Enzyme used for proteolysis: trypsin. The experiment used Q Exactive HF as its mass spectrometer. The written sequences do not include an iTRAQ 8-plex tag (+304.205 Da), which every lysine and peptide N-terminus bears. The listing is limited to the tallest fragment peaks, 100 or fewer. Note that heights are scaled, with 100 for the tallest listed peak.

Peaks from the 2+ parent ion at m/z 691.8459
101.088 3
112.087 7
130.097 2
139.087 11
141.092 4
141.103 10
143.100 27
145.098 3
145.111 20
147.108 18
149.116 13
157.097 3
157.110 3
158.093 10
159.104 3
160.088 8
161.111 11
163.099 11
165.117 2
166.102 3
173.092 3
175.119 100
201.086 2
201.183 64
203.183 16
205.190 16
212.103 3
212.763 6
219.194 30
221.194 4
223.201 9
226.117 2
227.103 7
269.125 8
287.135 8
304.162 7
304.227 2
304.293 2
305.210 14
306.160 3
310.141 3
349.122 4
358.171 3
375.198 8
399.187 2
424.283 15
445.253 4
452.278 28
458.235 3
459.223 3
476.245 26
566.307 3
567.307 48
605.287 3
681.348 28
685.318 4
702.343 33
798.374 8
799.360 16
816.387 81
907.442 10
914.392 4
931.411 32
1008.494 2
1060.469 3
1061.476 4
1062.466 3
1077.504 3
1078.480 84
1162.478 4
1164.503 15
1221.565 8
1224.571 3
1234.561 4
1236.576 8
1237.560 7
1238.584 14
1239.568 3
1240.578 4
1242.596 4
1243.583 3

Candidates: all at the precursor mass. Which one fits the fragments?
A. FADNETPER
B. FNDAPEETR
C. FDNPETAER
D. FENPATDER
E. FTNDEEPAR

The answer is C. Matched b and y fragment ions: 4 for A, 5 for B, 13 for C, 4 for D and 3 for E.

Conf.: 99%
Assigned peaks: {"immonium R-NH3": 112.087, "internal-TA-CO": 145.098, "y1-H2O": 157.110, "y1-NH3": 158.093, "internal-TA": 173.092, "y1": 175.119, "internal-AE": 201.086, "internal-NP": 212.103, "internal-PE": 227.103, "y2-NH3": 287.135, "y2": 304.162, "intact tag": 305.210, "y3-NH3": 358.171, "y3": 375.198, "internal-PETA": 399.187, "a1": 424.283, "b1": 452.278, "y4-H2O": 458.235, "y4-NH3": 459.223, "y4": 476.245, "b2": 567.307, "y5": 605.287, "b3": 681.348, "y6-NH3": 685.318, "y6": 702.343, "y7-H2O": 798.374, "y7-NH3": 799.360, "y7": 816.387, "b5": 907.442, "y8-NH3": 914.392, "y8": 931.411, "b6": 1008.494}